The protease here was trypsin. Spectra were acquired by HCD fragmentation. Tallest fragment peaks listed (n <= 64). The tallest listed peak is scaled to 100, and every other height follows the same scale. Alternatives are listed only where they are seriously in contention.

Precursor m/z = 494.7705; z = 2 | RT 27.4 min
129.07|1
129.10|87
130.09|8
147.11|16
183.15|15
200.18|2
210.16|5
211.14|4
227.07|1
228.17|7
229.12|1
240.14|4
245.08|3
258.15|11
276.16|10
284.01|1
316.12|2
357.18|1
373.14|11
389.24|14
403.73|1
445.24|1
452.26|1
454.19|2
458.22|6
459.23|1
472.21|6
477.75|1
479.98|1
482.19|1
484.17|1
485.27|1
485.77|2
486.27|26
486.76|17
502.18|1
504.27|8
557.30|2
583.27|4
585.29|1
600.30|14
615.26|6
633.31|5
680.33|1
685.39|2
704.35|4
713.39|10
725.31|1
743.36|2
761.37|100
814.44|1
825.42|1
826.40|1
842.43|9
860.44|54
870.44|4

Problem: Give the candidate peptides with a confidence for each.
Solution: KVGAEDIEK (confident)

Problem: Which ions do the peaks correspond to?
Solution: internal-GA 129.07, y1-H2O 129.10, y1-NH3 130.09, y1 147.11, a2 200.18, b2-H2O 210.16, b2-NH3 211.14, internal-ED-H2O 227.07, b2 228.17, internal-DI 229.12, internal-ED 245.08, y2-H2O 258.15, y2 276.16, internal-AED 316.12, internal-VGAE 357.18, internal-GAED 373.14, y3 389.24, b5 485.27, prec-H2O++ 485.77, y4 504.27, b6-NH3 583.27, b6 600.30, y5 633.31, a7 685.39, y6 704.35, b7 713.39, y7-H2O 743.36, y7 761.37, a8 814.44, b8 842.43, y8 860.44

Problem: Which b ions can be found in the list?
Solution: b2, b5, b6, b7 and b8.

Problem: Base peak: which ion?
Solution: m/z 761.37 corresponds to y7, i.e. the last 7 residues (GAEDIEK), charge 1+.